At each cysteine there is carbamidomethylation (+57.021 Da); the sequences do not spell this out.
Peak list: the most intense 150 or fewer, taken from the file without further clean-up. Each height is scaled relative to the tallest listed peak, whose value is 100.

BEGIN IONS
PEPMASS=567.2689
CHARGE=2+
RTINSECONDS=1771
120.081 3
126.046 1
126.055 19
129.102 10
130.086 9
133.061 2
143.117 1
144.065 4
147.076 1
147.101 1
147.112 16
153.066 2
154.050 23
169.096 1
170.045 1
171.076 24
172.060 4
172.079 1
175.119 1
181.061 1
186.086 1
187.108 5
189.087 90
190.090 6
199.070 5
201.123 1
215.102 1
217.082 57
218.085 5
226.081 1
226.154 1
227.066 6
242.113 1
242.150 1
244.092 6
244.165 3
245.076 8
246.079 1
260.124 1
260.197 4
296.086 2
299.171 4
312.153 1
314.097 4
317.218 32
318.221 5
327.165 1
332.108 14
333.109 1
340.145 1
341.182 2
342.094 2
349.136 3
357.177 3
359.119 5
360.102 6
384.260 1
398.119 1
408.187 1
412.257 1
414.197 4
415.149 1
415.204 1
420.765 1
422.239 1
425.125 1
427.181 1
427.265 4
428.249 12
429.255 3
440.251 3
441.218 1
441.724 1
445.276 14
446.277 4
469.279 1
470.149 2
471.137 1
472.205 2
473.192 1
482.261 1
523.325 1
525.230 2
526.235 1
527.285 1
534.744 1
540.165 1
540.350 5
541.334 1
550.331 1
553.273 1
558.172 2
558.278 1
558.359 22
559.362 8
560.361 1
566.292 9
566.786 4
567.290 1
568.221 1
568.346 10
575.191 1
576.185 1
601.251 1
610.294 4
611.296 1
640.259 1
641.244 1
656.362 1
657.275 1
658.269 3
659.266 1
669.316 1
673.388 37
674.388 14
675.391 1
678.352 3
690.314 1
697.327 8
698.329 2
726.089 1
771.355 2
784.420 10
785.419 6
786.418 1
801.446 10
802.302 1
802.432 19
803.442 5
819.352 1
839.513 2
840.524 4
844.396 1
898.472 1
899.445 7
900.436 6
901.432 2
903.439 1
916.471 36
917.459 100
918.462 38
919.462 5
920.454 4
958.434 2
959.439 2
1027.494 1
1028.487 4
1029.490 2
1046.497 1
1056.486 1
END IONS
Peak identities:
129.10  y1-18
130.09  y1-17
147.11  y1
186.09  internal-QG
189.09  a2
190.09  a2+i
199.07  b2-18
217.08  b2
218.09  b2+i
227.07  internal-ED-18
242.15  internal-LQ
245.08  internal-ED
246.08  internal-ED+i
260.20  y2
299.17  internal-LQG
314.10  b3-18
317.22  y3
318.22  y3+i
332.11  b3
333.11  b3+i
357.18  internal-DLQ
360.10  internal-DQ(deam)D
412.26  internal-LQGL
414.20  internal-DLQG
415.20  internal-DLQG+i
427.27  y4-18
428.25  y4-17
429.26  y4-17+i
445.28  y4
446.28  y4+i
541.33  y5-17
558.17  b5-18
558.36  y5
559.36  y5+i
560.36  y5+2i
656.36  y6-17
673.39  y6
674.39  y6+i
675.39  y6+2i
784.42  y7-18
785.42  y7-18+i
786.42  y7-18+2i
802.43  y7
803.44  y7+i
899.45  y8-18
900.44  y8-17
901.43  y8-17+i
917.46  y8
918.46  y8+i
919.46  y8+2i
1028.49  y9-18
1029.49  y9-18+i
1046.50  y9
Interpretation: SEDQ(deam)DLQGLK 0.99
Mods: deamidation on Q4; Elemental formula: C46H76N12O21; Monoisotopic mass: 1132.5248 Da; Error: -1.4 ppm; Bond coverage: 9 of 9; Source protein: Methyl-CpG-binding protein 2 (MECP2, P51608)

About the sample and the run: Organism of origin: Homo sapiens. Cleavage enzyme: trypsin. These are HCD spectra.